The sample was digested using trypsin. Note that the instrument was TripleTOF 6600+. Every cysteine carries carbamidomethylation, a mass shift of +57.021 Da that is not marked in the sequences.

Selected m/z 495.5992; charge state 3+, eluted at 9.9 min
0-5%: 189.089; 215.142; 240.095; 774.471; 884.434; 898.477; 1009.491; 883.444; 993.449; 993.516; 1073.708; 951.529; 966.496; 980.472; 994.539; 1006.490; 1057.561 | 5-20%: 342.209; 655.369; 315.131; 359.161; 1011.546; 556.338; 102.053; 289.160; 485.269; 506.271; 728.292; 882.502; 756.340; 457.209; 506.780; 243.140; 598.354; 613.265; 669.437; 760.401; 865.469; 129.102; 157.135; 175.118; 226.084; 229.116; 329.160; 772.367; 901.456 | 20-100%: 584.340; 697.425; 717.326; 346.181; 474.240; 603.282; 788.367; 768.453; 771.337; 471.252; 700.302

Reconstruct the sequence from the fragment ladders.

The precursor has m/z 495.5992 and charge 3+, which gives a neutral mass of 1483.776 Da.

y ladder, read from the C-terminal end, beginning with water plus a proton (19.018):
y1 175.118: +156.100 = R
y2 289.160: +114.042 = N
y3 346.181: +57.021 = G
y4 474.240: +128.059 = Q
y5 603.282: +129.042 = E
y6 717.326: +114.044 = N
y7 788.367: +71.041 = A
y8 901.456: +113.089 = L/I
Subtracting the last y ion from MH+: 583.33 = unidentified residues

Take a proton (1.007) as the start and read the b series from the N-terminus:
b? 243.140: +242.133 = tentatively E + L/I, or K + N, order unknown
b? 342.209: +99.069 = V
b? 471.252: +129.043 = E
b? 584.340: +113.088 = L/I
b? 697.425: +113.085 = L/I
b? 768.453: +71.028 = A
b? 882.502: +114.049 = N
b? 1011.546: +129.044 = E

Sequence with mass gaps: <gap 242.133>VELLANEQGNR. L = Leu or Ile.

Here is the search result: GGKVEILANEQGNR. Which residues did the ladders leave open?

GGK accounts for the 242.133 gap (calc. 242.138).
The peptide's calculated mass is 1483.774 Da.

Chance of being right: 99%
Identified fragments:
m/z 175.12: y1
m/z 289.16: y2
m/z 346.18: y3
m/z 474.24: y4
m/z 603.28: y5
m/z 717.33: y6
m/z 359.16: y6(2+)
m/z 788.37: y7
m/z 901.46: y8
m/z 243.14: b3
m/z 342.21: b4
m/z 471.25: b5
m/z 584.34: b6
m/z 697.43: b7
m/z 768.45: b8
m/z 882.50: b9
m/z 1011.55: b10
m/z 506.27: b10(2+)
m/z 329.16: y3-NH3
m/z 457.21: y4-NH3
m/z 229.12: y4-NH3(2+)
m/z 700.30: y6-NH3
m/z 771.34: y7-NH3
m/z 883.44: y8-H2O
m/z 884.43: y8-NH3
m/z 865.47: b9-NH3
m/z 993.52: b10-H2O
m/z 994.54: b10-NH3
m/z 556.34: a6
m/z 315.13: internal ANE
m/z 102.05: immonium E